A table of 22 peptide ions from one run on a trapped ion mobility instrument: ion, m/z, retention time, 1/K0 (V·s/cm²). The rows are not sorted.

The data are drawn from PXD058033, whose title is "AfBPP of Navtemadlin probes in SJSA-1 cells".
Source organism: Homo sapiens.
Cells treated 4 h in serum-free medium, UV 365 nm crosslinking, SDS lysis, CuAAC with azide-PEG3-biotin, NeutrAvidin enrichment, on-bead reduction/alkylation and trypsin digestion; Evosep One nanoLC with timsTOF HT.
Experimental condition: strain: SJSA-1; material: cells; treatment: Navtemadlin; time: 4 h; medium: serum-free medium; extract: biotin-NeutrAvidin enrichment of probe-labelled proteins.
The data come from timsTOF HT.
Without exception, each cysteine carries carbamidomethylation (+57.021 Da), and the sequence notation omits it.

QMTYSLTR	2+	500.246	7.7	0.888
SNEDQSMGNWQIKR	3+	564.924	8.0	0.881
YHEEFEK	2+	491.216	3.8	0.867
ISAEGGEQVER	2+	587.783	4.1	0.900
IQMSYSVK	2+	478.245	7.8	0.878
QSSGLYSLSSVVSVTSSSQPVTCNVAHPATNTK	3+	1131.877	15.1	1.150
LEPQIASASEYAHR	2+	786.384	8.1	1.138
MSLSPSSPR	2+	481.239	6.1	0.865
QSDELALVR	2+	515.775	8.8	0.888
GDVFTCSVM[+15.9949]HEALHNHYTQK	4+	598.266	8.5	0.900
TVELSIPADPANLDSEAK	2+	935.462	14.7	1.156
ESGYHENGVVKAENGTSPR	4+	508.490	4.1	0.904
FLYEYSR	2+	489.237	8.6	0.898
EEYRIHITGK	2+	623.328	8.2	0.988
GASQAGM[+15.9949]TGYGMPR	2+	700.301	5.7	0.992
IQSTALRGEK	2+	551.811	3.6	0.904
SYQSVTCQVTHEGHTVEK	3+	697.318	6.6	0.956
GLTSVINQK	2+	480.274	8.2	0.873
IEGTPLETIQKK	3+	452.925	8.2	0.860
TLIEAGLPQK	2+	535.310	9.8	0.895
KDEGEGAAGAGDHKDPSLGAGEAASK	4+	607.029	3.9	0.881
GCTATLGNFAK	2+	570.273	8.3	0.919